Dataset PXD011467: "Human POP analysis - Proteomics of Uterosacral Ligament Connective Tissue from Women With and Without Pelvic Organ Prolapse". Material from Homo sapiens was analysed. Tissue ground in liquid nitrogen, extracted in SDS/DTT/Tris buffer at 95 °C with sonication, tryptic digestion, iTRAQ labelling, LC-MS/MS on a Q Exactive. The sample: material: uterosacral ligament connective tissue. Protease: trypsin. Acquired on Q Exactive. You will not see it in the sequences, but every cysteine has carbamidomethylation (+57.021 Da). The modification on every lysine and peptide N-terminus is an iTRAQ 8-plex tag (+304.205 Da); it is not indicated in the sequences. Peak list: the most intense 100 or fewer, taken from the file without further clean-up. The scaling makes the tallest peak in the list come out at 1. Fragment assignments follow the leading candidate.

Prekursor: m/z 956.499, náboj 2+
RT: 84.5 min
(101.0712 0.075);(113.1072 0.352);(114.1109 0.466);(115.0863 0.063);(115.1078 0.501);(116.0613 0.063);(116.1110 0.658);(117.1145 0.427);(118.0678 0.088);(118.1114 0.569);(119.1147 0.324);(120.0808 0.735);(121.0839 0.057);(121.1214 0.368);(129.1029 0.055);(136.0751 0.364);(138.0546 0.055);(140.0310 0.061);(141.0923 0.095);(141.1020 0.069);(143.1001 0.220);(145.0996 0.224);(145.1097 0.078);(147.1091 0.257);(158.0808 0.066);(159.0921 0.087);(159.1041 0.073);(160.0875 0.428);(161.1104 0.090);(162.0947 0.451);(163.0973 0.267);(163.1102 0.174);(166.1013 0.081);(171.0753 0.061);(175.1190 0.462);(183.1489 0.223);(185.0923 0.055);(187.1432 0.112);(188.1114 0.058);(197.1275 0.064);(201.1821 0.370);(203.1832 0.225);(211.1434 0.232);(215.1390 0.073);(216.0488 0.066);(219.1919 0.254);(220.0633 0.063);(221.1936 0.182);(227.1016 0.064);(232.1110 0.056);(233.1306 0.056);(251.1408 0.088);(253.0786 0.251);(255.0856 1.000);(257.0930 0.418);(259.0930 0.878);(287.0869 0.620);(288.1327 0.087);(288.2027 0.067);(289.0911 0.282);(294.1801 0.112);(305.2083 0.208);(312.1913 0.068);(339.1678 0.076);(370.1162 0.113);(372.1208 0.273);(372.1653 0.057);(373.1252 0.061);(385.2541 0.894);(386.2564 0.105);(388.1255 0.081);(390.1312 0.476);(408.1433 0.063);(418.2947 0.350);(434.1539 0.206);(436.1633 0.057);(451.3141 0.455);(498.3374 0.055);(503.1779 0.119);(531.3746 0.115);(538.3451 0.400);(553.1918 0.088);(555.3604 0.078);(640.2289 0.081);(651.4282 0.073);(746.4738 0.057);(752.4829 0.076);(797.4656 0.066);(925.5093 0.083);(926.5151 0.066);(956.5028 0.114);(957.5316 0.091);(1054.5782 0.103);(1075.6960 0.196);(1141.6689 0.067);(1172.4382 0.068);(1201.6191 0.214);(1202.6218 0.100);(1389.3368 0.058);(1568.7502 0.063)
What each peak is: 175.1190 y1 +R, 288.2027 y2 +L, 385.2541 y3 +P, 498.3374 y4 +L, 555.3604 y5 +G, 797.4656 y7 +NQ, 925.5093 y8 +Q, 1054.5782 y9 +E, 1201.6191 y10 +F, 538.3451 y5-17, 956.5028 p^2, 101.0712 imm. Q, 113.1072 reporter, 114.1109 reporter, 115.1078 reporter, 116.1110 reporter, 117.1145 reporter, 118.1114 reporter, 119.1147 reporter, 121.1214 reporter, 386.2564 y3+i, 926.5151 y8+i, 1202.6218 y10+i
Assignment: FCVFEQNQGLPLR
Est. probability: 99%
Next best: -
Mods: only the fixed ones
Formula: C79[13C]7H134N23[15N]O23S
Matched intensity: 32%
Bonds covered: 9 of 12
Source protein: Amine oxidase [copper-containing] 3 (AOC3, Q16853)
Residues: 429-441
Taxon: Homo sapiens
Neutral mass: 1910.983 Da
Peptide ends: one end was not made by the enzyme
Residues the ladder does not order: F1-V3, N7-Q8